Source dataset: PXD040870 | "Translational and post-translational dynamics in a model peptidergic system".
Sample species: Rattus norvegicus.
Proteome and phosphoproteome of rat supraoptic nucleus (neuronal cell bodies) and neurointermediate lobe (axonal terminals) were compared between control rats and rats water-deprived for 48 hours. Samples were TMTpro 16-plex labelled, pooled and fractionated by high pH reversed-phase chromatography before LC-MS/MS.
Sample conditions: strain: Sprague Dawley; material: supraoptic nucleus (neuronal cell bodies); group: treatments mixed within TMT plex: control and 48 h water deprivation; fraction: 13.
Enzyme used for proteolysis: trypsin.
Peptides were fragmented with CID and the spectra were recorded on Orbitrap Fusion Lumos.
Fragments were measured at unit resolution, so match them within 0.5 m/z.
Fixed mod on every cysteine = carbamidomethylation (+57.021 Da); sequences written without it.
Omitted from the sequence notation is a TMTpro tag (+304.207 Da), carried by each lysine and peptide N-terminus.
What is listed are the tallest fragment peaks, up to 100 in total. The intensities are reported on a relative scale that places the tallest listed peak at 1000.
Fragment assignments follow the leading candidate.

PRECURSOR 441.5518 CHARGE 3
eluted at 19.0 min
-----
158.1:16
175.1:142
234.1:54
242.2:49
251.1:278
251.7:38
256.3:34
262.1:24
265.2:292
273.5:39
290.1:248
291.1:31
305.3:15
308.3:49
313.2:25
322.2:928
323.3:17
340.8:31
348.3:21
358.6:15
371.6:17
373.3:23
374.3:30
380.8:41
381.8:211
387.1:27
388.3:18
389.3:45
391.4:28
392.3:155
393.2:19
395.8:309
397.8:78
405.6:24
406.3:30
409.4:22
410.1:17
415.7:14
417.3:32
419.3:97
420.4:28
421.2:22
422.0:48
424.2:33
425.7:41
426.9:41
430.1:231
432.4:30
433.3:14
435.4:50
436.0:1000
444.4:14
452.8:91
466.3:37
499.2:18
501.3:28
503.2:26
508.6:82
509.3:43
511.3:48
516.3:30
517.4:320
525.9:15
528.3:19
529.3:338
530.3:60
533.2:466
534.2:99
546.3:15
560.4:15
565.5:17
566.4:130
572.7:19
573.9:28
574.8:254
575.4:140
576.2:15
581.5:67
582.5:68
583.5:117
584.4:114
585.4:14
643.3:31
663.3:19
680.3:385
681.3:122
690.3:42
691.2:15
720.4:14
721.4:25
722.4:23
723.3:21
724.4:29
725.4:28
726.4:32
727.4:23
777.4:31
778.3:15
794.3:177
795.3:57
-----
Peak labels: 175.1 -> y1+ +R | 290.1 -> y2+ +D | 419.3 -> y3+ +E | 533.2 -> y4+ +N | 680.3 -> y5+ +F | 794.3 -> y6+ +N | 392.3 -> b1+ +S | 529.3 -> b2+ +H | 265.2 -> b2++ | 643.3 -> b3+ +N | 322.2 -> b3++ | 395.8 -> b4++ +F | 452.8 -> b5++ +N | 517.4 -> b6++ +E | 574.8 -> b7++ +D | 511.3 -> b2-H2O+ | 393.2 -> b1+ 13C | 420.4 -> y3+ 13C | 530.3 -> b2+ 13C | 534.2 -> y4+ 13C | 681.3 -> y5+ 13C | 795.3 -> y6+ 13C
Rank 1: SHNFNEDR
Posterior probability: 99%
Modified residues: only the fixed ones | Formula: C49[13C]7H84N16[15N]2O19 | Monoisotopic mass: 1321.6336 Da | Precursor mass error: +0.0 ppm | Explained intensity: 52% | Observed mass: 1321.634 Da | Peptide ends: one end was not made by the enzyme